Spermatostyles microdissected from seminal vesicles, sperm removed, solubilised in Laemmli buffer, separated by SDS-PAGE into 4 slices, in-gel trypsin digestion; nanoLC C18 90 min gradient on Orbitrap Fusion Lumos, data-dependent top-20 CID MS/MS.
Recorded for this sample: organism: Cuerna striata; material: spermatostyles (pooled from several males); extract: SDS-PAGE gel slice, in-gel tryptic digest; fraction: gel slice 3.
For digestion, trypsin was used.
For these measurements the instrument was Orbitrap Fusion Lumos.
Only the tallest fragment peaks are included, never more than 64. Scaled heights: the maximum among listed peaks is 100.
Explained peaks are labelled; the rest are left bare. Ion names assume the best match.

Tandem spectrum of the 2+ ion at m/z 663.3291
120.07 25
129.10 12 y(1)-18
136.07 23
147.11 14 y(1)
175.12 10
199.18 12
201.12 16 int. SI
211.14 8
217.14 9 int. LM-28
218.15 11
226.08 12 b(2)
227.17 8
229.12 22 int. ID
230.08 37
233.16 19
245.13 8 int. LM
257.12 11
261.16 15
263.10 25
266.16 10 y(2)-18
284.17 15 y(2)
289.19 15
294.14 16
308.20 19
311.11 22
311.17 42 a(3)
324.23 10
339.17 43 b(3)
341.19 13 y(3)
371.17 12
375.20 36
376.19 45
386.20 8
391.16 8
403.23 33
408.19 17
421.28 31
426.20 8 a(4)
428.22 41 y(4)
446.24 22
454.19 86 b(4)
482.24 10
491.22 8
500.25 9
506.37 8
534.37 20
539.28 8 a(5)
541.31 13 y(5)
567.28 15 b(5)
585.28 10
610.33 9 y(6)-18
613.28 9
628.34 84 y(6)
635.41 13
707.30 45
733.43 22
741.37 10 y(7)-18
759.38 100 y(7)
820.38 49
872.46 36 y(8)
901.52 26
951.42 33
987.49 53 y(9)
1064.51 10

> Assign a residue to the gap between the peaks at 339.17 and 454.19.
That is a gap of 115.02, so it matches aspartate (D) (residue mass 115.03).

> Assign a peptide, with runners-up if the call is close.
(-17.03)-QNIDLMSISGHK
ID confidence: almost certain